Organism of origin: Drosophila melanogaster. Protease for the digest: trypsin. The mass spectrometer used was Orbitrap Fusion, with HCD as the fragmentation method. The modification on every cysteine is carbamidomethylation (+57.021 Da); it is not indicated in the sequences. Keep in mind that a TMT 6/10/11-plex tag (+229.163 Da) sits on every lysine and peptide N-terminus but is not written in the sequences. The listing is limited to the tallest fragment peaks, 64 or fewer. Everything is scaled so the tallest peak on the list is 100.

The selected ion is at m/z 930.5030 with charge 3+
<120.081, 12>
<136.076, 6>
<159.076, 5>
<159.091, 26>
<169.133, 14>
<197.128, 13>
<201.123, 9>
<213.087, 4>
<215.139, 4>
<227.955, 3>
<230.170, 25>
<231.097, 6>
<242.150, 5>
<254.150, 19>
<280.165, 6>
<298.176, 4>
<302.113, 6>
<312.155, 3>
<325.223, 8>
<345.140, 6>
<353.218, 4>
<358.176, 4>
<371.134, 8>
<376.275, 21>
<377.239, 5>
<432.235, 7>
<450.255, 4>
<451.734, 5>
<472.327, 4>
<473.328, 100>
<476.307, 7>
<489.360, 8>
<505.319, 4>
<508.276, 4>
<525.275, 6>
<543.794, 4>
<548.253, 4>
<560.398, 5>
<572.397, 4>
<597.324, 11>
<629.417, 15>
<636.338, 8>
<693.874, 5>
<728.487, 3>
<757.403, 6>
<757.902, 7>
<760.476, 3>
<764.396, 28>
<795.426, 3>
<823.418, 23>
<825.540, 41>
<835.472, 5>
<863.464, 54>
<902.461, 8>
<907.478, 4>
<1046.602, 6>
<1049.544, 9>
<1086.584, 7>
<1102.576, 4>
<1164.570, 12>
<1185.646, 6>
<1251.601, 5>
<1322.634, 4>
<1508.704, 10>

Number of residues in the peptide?
Length: 21 residues.

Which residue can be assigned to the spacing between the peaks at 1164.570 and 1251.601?
The residue matching the gap of 87.031 is serine (S), residue mass 87.032.

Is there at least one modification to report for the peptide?
Nope.

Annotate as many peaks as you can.
y1 +K at 376.28, y2 +P at 473.33, y3 +V at 572.40, y4 +G at 629.42, y5 +V at 728.49, y6 +P at 825.54, b1 +F at 377.24, b2 +V at 476.31, b3 +C at 636.34, b4 +Q at 764.40, b5 +V at 863.46, b6 +W at 1049.54, b7 +D at 1164.57, b8 +S at 1251.60, b9 +A at 1322.63, b11 +AD at 1508.70, a5 at 835.47, internal SA at 159.08, internal PV-CO at 169.13, internal PV at 197.13, internal TE-H2O at 213.09, internal IT at 215.14, internal TE at 231.10, internal PVG at 254.15, internal WD at 302.11, internal DSAA at 345.14, internal PVGV at 353.22, imm. F at 120.08, imm. W at 159.09, intact tag at 230.17

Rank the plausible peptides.
FVCQVWDSAADITEIPVGVPK, almost certain, 99%

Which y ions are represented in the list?
y1, y2, y3, y4, y5 and y6.

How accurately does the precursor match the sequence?
theoretical_mz=930.5031; error=-0.1 ppm.

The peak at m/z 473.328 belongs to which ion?
The peak at m/z 473.328 comes from y2, that is, the last 2 residues (PK), charge 1+.

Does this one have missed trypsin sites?
Missed cleavages: none.